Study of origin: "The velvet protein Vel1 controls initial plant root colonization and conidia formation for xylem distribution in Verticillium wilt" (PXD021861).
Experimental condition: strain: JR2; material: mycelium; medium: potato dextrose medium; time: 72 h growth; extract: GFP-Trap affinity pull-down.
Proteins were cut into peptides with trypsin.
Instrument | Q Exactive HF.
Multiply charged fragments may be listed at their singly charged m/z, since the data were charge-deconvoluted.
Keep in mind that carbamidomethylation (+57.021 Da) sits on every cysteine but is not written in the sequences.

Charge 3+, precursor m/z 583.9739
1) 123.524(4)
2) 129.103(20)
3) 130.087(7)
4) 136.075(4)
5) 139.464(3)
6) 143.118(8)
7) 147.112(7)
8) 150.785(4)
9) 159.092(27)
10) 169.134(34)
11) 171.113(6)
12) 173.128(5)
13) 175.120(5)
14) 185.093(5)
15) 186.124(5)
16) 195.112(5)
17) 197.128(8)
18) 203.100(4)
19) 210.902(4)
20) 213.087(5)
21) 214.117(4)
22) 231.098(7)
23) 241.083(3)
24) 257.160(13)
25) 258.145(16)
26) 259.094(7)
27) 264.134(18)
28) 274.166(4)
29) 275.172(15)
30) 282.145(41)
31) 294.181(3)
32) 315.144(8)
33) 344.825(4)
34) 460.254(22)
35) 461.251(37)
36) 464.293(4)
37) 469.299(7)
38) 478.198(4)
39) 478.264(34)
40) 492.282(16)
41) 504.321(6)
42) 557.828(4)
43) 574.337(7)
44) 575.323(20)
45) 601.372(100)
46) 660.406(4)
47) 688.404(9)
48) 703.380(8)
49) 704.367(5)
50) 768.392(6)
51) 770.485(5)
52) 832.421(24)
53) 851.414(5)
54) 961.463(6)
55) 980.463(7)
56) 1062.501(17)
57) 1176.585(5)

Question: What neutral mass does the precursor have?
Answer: The expression (m/z − 1.00728) × 3 evaluates to 1748.900 Da.

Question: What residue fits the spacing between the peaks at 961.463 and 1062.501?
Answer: The residue mass of threonine (T) is 101.048, which matches the gap of 101.038.

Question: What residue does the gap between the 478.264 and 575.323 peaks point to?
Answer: It works out to 97.059, which fits proline (P) (residue mass 97.053).

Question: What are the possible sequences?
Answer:
1. PVPPSPLTEEEIWQK, probability 0.99

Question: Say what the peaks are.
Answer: y(1)-18 = 129.103, y(1)-17 = 130.087, y(1) = 147.112, immonium W = 159.092, a(2) = 169.134, PS internal = 185.093, PP internal = 195.112, b(2) = 197.128, TE-18 internal = 213.087, TE internal = 231.098, EE-18 internal = 241.083, y(2)-18 = 257.160, y(2)-17 = 258.145, EE internal = 259.094, PPS-18 internal = 264.134, y(2) = 275.172, PPS internal = 282.145, b(3) = 294.181, WQ internal = 315.144, b(5)-18 = 460.254, y(3) = 461.251, b(5) = 478.264, PPSPL internal = 492.282, y(4) = 574.337, b(6) = 575.323, a(7) = 660.406, b(7) = 688.404, y(5) = 703.380, y(13)-18^2+ = 768.392, y(6) = 832.421, y(7) = 961.463, y(8) = 1062.501, b(11) = 1176.585

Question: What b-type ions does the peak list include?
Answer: b2, b3, b5, b6, b7 and b11.

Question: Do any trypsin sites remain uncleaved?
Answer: None.